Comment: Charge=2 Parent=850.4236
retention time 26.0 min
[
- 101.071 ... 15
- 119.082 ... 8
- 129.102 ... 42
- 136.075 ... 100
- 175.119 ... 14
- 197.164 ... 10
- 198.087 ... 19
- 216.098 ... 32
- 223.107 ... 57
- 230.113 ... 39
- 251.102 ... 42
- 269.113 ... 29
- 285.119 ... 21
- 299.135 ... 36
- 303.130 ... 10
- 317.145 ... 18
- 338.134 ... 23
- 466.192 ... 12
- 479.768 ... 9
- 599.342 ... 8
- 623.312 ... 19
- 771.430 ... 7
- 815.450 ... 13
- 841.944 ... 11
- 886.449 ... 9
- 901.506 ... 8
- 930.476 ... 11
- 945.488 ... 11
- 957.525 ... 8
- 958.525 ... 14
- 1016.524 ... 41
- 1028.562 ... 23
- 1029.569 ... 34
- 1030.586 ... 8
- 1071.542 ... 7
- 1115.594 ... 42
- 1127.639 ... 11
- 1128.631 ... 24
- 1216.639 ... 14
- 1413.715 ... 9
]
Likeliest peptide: KILEDTTSGAVTQSYS
Confidence: 0.90
Modifications: none
Formula: C72H118N18O29
Calculated mass: 1698.8312 Da
Precursor error: +0.8 ppm
Share of listed intensity explained: 52%
Bond coverage: 6 of 15
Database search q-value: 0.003
Precursor neutral mass: 1698.833 Da
Termini: one end was not made by the enzyme
Labelled peaks:
101.071	immonium Q
136.075	immonium Y
198.087	int(SGA-18)
216.098	int(SGA)
251.102	y2-18
269.113	y2
299.135	int(TQS-18)
317.145	int(TQS)
338.134	y3-18
466.192	y4-18
599.342	b5
945.488	b9
1016.524	b10
1115.594	b11
1216.639	b12
1413.715	b14-18

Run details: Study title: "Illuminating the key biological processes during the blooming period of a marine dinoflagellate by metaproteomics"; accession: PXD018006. The biological material was derived from Prorocentrum donghaiense. Sample details: material: cells (field phytoplankton); setting: coastal sea, dinoflagellate bloom area; extract: tryptic peptides, high-pH reversed-phase fraction. Protease used: trypsin. How were the spectra acquired? On Q Exactive HF, using HCD.